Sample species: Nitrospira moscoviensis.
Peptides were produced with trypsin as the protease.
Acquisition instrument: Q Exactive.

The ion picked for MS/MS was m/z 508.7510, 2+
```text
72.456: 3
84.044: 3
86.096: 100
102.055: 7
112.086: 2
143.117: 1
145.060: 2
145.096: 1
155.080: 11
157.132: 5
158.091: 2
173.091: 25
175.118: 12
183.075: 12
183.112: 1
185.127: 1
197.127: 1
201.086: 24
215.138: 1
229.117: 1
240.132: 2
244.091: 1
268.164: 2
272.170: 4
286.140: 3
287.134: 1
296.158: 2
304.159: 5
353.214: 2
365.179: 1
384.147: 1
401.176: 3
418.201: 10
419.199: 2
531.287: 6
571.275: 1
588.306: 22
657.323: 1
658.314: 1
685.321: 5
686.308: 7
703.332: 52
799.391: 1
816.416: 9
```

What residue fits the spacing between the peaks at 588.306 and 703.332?
A residue mass of 115.027, that of asparagine (N) with deamidation, matches the observed gap of 115.026.

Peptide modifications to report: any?
Yes, modified as follows: deamidation on N4.

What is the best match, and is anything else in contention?
EALN[+0.9840]GLNER, almost certain, 99%

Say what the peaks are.
y_1 = 175.12, y_2 = 304.16, y_3 = 418.20, y_4 = 531.29, y_5 = 588.31, y_6 = 703.33, y_7 = 816.42, b_2 = 201.09, y_1-NH3 = 158.09, y_2-NH3 = 287.13, y_3-NH3 = 401.18, y_5-NH3 = 571.28, y_5-NH3 2+ = 286.14, y_6-H2O = 685.32, y_6-NH3 = 686.31, y_7-NH3 = 799.39, b_2-H2O = 183.08, b_3-H2O = 296.16, a_1 = 102.06, a_2 = 173.09, int(AL-CO) = 157.13, int(AL) = 185.13, int(LN[+0.9840]) = 229.12, int(NE) = 244.09, imm E-H2O = 84.04, imm L/I = 86.10, imm R-NH3 = 112.09

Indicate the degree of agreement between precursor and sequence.
Against the calculated m/z of 508.7540, the error is -5.9 ppm.

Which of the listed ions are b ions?
b2.